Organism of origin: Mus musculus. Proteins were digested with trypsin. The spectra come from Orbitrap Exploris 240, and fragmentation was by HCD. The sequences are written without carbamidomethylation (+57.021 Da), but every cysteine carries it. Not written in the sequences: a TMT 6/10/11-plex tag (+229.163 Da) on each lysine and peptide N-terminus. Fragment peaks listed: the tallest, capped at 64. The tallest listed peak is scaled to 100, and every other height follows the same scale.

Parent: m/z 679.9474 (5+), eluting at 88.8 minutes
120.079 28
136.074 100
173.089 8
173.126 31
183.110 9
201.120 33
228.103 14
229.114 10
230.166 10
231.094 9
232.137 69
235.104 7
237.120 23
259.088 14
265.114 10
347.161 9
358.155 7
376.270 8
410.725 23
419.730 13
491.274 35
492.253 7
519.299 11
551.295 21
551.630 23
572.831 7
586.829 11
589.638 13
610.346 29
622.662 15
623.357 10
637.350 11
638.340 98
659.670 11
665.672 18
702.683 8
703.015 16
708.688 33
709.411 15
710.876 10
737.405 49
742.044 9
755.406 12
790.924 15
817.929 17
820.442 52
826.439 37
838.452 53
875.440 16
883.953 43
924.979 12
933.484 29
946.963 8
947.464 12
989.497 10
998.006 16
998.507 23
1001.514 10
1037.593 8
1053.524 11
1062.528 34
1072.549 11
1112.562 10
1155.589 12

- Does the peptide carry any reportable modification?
  None to report.

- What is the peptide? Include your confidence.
    GFGFVTYATVEEVDAAMNARPHKVDGR	99%

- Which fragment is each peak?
  120.079 is imm F; 136.074 is imm Y; 173.089 is int AT; 173.126 is int VT-CO; 183.110 is int VT-H2O; 201.120 is int VT; 229.114 is int VE; 230.166 is cleaved tag; 231.094 is int EE-CO; 232.137 is y2; 235.104 is int YA; 237.120 is int TY-CO; 259.088 is int EE; 265.114 is int TY; 347.161 is y3; 358.155 is int VEE; 491.274 is b3; 519.299 is y7 2+; 551.295 is y13 3+; 551.630 is y13 3+ isotope; 589.638 is y14 3+; 610.346 is a4; 622.662 is y15 3+; 638.340 is b4; 665.672 is y16 3+; 708.688 is y17 3+; 709.411 is a5; 737.405 is b5; 755.406 is y11 2+; 790.924 is y12 2+; 817.929 is y13-NH3 2+; 820.442 is b6-H2O; 826.439 is y13 2+; 838.452 is b6; 875.440 is y14-NH3 2+; 883.953 is y14 2+; 924.979 is y15-NH3 2+; 933.484 is y15 2+; 989.497 is y16-NH3 2+; 998.006 is y16 2+; 998.507 is y16 2+ isotope; 1001.514 is b7; 1037.593 is y7; 1053.524 is y17-H2O 2+; 1062.528 is y17 2+; 1072.549 is b8; 1155.589 is b9-H2O

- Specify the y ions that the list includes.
  y2, y3, y7, y11, y12, y13, y14, y15, y16 and y17.